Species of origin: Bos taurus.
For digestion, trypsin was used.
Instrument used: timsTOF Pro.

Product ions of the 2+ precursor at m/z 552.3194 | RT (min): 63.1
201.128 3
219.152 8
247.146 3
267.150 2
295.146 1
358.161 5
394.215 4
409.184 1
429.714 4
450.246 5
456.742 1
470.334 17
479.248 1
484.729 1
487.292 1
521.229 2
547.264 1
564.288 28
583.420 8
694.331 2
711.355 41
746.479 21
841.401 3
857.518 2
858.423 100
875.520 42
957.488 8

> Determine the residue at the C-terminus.
It is lysine (K).

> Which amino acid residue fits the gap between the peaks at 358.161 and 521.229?
Measured gap 163.068 versus residue mass 163.063: a match to tyrosine (Y).

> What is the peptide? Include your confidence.
DIQ(+0.98)YLPLIK
ID confidence: very strong

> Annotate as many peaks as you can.
358.161 b3, 470.334 y4, 487.292 int. YLPL, 521.229 b4, 583.420 y5, 746.479 y6, 875.520 y7